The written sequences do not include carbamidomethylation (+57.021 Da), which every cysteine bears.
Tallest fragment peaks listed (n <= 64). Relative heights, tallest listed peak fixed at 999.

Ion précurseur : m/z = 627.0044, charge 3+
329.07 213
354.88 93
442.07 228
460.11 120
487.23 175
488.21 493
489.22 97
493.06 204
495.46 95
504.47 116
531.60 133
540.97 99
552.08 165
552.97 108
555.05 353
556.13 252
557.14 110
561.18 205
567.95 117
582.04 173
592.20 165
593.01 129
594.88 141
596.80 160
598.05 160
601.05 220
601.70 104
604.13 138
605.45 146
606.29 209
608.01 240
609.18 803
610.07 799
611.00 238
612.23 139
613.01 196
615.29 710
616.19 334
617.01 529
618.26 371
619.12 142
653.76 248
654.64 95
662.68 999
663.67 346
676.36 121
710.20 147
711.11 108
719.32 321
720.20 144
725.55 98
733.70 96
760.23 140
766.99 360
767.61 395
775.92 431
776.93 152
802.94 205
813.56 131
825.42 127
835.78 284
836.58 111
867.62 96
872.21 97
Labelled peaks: 493.06 -> y4, 606.29 -> y5, 504.47 -> y10^2, 662.68 -> y13^2, 719.32 -> y14^2, 775.92 -> y15^2, 825.42 -> y16^2, 329.07 -> b3, 442.07 -> b4, 555.05 -> b5, 609.18 -> b12^2, 767.61 -> b15^2, 802.94 -> b16^2
Hits: {"DNVLLGFLGGTEGLFAQK": 0.99}
Elemental formula: C86H135N21O26
Backbone bonds with an ion: 10 of 17
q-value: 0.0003
Order not shown by the fragments: D1-N2, G6-L8, G9-E12, Q17-K18

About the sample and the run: Proteins were cut into peptides with trypsin. For these spectra the fragmentation method was CID. Fragment m/z values are accurate only to about 0.5.